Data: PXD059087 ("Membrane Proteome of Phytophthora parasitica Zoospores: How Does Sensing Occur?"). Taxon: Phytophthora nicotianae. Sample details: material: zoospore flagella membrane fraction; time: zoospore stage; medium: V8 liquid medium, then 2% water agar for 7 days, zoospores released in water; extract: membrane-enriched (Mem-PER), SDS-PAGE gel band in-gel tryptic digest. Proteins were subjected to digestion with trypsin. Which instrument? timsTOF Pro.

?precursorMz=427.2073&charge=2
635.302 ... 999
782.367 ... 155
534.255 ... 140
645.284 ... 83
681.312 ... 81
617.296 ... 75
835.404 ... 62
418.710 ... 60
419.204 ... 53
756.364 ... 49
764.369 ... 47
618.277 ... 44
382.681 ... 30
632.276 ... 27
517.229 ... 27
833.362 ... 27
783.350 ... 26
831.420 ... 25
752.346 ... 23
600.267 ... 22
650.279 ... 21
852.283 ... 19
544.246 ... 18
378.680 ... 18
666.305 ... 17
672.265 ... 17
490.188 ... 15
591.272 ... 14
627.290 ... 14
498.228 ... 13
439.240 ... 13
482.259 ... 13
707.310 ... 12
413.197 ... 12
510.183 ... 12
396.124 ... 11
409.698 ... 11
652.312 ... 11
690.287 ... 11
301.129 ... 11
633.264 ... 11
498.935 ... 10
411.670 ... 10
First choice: AFTNTDGK (prob. 99%)
Modified residues: none
Intensity explained: 67%
Backbone bonds with an ion: 5 of 7
Precursor neutral mass: 852.400 Da
Stretches of unproven order: N4-D6
Assignments: 382.681 (y7-H2O++); 517.229 (y5-NH3); 534.255 (y5); 617.296 (y6-H2O); 618.277 (y6-NH3); 632.276 (b6-H2O); 633.264 (b6-NH3); 635.302 (y6); 650.279 (b6); 707.310 (b7); 764.369 (y7-H2O); 782.367 (y7)